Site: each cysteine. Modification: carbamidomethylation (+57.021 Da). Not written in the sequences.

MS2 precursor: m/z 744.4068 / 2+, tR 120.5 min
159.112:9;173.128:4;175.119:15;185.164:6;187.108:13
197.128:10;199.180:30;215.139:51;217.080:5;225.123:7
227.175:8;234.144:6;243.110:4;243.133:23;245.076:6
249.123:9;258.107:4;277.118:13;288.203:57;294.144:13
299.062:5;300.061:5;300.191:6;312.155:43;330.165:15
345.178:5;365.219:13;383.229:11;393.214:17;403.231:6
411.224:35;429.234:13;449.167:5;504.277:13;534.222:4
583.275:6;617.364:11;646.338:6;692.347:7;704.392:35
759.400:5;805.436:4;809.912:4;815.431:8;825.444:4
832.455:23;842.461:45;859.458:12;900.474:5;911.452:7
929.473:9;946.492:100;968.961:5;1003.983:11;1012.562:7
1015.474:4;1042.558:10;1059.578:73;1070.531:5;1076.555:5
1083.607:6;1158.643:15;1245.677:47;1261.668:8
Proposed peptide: EISVINQSITDLR
Certainty: 0.99
Competing matches: none
Modifications: none
Molecular formula: C63H110N18O23
Share of listed intensity explained: 66%
Bonds covered: 11 of 12
Taxon: Aquifex aeolicus
Observed mass: 1486.799 Da
Specificity: one end was not made by the enzyme
Peak labels: 175.119 -> y1, 288.203 -> y2, 403.231 -> y3, 504.277 -> y4, 617.364 -> y5, 704.392 -> y6, 832.455 -> y7, 946.492 -> y8, 1059.578 -> y9, 1158.643 -> y10, 1245.677 -> y11, 243.133 -> b2, 330.165 -> b3, 429.234 -> b4, 815.431 -> y7-17, 929.473 -> y8-17, 1042.558 -> y9-17, 225.123 -> b2-18, 312.155 -> b3-18, 411.224 -> b4-18, 215.139 -> a2, 159.112 -> int. SV-28, 187.108 -> int. SV, 217.080 -> int. TD, 243.110 -> int. NQ, 300.191 -> int. ISV

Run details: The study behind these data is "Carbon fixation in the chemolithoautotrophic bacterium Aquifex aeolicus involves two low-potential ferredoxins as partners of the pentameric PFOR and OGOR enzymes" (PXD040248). The material is from Aquifex aeolicus. Sample details: strain: VF5; material: cells; medium: SME mineral medium with thiosulfate under H2/CO2; time: late exponential phase; extract: total protein extract (5% SDS), S-Trap digestion. The digesting enzyme was trypsin. The mass spectrometer used was Q Exactive, with HCD as the fragmentation method.